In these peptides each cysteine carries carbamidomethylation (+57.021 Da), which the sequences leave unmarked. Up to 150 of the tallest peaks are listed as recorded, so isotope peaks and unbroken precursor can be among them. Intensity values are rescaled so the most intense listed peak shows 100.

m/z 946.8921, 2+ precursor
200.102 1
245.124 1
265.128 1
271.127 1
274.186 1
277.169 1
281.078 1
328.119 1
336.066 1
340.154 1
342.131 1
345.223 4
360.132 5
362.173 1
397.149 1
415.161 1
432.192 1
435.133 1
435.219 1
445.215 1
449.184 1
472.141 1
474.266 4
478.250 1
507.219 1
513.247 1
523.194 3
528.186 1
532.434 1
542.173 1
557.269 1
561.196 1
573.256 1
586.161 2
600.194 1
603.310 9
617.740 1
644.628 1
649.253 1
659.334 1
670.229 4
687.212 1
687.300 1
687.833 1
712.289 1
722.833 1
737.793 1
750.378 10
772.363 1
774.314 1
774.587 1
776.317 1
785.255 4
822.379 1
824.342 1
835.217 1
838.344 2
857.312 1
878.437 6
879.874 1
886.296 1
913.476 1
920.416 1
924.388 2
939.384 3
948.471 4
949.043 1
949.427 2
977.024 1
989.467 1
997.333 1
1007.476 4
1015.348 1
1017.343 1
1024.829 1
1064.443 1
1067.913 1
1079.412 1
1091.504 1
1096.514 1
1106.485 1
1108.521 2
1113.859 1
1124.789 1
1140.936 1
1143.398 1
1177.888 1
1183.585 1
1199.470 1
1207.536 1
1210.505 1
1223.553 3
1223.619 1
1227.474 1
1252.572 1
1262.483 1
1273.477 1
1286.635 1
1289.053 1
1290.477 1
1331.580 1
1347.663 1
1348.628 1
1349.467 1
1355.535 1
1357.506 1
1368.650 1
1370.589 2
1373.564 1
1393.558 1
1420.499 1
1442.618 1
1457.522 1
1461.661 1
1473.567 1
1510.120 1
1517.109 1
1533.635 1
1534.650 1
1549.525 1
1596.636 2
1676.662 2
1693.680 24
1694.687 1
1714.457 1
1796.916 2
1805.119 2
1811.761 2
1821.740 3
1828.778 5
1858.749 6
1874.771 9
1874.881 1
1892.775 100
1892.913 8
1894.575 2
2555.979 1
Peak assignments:
274.186: y2 +VR
345.223: y3 +A
474.266: y4 +E
603.310: y5 +E
750.378: y6 +F
878.437: y7 +Q
1007.476: y8 +E
1108.521: y9 +T
1223.553: y10 +D
1370.589: y11 +M[Oxidation]
1533.635: y12 +Y
1693.680: y13 +C
1821.740: y14 +Q
200.102: b2 +AQ
360.132: b3 +C
523.194: b4 +Y
670.229: b5 +M[Oxidation]
785.255: b6 +D
886.296: b7 +T
1015.348: b8 +E
1143.398: b9 +Q
1290.477: b10 +F
989.467: y8-H2O
1091.504: y9-NH3
1676.662: y13-NH3
838.344: y13-H2O++
997.333: b8-H2O
1079.412: b9-CH4SO
1262.483: a10
1892.775: precursor
586.161: internal CYM[Oxidation]D
1534.650: y12 13C
1694.687: y13 13C
Match: AQCYM[Oxidation]DTEQFEEAVR
P(correct): 99%
Mods: oxidation on M5 | Elemental formula: C78H117N21O30S2 | Theoretical neutral mass: 1891.7717 Da | Explained intensity: 67% | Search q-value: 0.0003

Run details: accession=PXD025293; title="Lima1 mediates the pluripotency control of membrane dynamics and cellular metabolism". Taxon: Mus musculus. Recorded for this sample: treatment: proximity-dependent biotinylation of Lima1 interactors; extract: anti-biotin antibody enrichment of biotinylated peptides. The peptides come from proteins digested with trypsin. Data were collected on timsTOF Pro. Fragments with a clear isotope pattern were recalculated as singly charged ions.